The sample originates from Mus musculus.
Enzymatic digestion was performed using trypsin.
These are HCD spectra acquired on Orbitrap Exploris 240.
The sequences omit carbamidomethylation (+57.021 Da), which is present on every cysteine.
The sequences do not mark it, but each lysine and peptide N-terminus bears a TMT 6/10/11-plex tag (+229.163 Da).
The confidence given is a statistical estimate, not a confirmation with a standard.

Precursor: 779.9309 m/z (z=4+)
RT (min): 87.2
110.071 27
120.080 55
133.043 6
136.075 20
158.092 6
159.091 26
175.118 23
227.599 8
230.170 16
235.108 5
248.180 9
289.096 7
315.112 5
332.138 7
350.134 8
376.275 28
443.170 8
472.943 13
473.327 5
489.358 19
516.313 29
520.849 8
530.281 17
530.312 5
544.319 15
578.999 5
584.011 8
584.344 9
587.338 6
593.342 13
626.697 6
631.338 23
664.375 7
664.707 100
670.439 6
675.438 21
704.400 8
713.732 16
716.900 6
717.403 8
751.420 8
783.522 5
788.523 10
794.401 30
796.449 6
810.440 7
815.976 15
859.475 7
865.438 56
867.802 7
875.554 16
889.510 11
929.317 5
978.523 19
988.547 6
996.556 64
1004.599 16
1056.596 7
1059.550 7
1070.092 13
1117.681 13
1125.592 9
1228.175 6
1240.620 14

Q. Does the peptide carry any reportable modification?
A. Negative.

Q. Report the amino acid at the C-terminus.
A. That is arginine (R).

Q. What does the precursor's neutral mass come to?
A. Neutral mass: 3115.694 Da; formula: (m/z − 1.00728) × 4.

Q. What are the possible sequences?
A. RPWFAGDKITFVDFIAYDVLER
Est. probability: 99%

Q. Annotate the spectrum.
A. 120.080 imm. F, 136.075 imm. Y, 158.092 y_1-NH3, 159.091 imm. W, 175.118 y_1, 230.170 tag ion, 235.108 int(AY), 350.134 int(AYD), 472.943 b_8+++, 516.313 y_4, 530.281 b_7++, 530.312 int(GDK), 544.319 b_10+++, 593.342 b_11+++, 631.338 y_5, 664.707 b_13+++, 713.732 b_14+++, 751.420 b_15+++, 794.401 y_6, 815.976 b_10++, 865.438 y_7, 867.802 b_18+++, 889.510 b_11++, 978.523 y_8, 996.556 b_13++, 1059.550 b_7, 1070.092 b_14++, 1125.592 y_9, 1240.620 y_10

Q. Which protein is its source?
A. Glutathione S-transferase Mu 7 (Gstm7, Q80W21), residues 145 to 166.

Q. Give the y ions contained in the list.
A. y1, y4, y5, y6, y7, y8, y9 and y10.